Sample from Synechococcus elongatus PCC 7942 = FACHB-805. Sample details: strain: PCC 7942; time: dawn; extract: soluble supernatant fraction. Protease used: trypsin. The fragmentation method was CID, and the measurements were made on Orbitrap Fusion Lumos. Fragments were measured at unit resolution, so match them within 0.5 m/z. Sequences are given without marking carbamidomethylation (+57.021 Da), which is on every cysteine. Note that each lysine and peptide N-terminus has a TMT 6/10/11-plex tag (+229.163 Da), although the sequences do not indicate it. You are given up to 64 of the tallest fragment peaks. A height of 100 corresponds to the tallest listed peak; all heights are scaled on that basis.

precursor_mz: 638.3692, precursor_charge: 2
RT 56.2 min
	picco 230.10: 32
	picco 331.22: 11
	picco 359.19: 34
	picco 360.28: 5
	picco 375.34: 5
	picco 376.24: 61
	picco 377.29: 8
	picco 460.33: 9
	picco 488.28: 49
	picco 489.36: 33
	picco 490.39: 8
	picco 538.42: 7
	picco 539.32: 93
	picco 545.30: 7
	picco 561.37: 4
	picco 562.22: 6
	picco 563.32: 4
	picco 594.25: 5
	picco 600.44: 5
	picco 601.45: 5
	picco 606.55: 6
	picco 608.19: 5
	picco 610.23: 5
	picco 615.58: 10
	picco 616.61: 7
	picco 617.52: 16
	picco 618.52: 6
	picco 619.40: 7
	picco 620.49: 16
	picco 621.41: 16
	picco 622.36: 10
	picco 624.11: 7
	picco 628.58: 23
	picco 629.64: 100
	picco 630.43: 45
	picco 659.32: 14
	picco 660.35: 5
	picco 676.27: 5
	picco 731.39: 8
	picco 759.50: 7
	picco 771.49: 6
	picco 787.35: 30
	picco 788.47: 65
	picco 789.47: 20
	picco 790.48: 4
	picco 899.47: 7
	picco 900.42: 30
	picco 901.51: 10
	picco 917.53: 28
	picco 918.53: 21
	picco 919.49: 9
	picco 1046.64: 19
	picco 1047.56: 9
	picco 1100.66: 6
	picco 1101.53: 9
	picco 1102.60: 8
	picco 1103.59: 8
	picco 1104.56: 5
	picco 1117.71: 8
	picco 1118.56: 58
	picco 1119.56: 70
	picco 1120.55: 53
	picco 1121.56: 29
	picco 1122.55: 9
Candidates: {"EEGNQLK": "confident"}
Chemical formula: C49[13C]8H96N12[15N]2O18; Share of listed intensity explained: 48%; Bonds covered: 6 of 6; Neutral mass: 1274.724 Da; Residues the ladder does not order: none
Explained peaks: {"376.24": "y1", "489.36": "y2", "617.52": "y3", "731.39": "y4", "788.47": "y5", "917.53": "y6", "359.19": "b1", "488.28": "b2", "545.30": "b3", "659.32": "b4", "787.35": "b5", "900.42": "b6", "600.44": "y3-NH3", "771.49": "y5-NH3", "899.47": "y6-H2O", "331.22": "a1", "460.33": "a2", "629.64": "precursor-H2O++", "360.28": "b1 M+1", "377.29": "y1 M+1", "490.39": "y2 M+1", "618.52": "y3 M+1", "660.35": "b4 M+1", "789.47": "y5 M+1", "901.51": "b6 M+1", "918.53": "y6 M+1"}